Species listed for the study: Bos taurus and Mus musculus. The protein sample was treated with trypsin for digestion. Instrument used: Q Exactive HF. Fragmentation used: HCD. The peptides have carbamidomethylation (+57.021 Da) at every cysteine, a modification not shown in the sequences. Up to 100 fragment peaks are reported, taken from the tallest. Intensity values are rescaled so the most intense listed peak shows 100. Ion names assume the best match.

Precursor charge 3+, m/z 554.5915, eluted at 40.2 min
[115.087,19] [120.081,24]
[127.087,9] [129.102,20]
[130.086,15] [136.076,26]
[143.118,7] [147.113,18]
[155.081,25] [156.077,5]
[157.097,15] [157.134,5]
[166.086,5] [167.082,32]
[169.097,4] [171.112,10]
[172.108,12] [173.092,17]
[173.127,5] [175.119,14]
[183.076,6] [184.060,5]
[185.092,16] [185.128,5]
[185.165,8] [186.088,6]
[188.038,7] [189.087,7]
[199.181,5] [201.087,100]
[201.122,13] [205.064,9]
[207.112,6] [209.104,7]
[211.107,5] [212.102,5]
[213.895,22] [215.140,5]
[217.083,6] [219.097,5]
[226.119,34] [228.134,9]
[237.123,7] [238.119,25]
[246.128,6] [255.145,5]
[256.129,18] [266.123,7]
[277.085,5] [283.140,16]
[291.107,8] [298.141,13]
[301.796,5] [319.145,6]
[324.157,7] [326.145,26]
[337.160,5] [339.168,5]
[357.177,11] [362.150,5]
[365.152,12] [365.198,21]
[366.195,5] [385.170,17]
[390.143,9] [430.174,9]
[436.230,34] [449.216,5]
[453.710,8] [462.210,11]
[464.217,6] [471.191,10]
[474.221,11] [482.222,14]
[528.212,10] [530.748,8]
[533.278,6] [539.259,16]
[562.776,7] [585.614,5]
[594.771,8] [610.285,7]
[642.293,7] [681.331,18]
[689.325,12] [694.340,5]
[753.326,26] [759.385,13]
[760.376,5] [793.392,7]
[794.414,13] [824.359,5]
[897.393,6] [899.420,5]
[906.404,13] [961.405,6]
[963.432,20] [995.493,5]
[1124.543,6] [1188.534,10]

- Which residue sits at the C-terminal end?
  A, that is, alanine.

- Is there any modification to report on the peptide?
  Yes. Mods: oxidation on M8.

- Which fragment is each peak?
  201.087,y2-H2O
211.107,b2-NH3
219.097,y2
228.134,b2
238.119,int(PSA-H2O)
256.129,int(PSA)
283.140,int(GPQ)
324.157,int(PPE)
337.160,int(QHA)
365.198,b3
385.170,int(PSAE)
430.174,int(M[Oxidation]GPQ)
436.230,b4
453.710,b8++
471.191,int(PPEM[Oxidation])
474.221,y5
482.222,b9++
528.212,int(PPEM[Oxidation]G)
530.748,b10++
533.278,b5
594.771,b11++
610.285,int(PQPSAE)
681.331,y7-H2O
759.385,b7
906.404,b8
963.432,b9
1124.543,b11-CH4SO
1188.534,b11

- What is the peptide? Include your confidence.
  - VQHAPPEM[Oxidation]GPQPSAEA (prob. 0.98)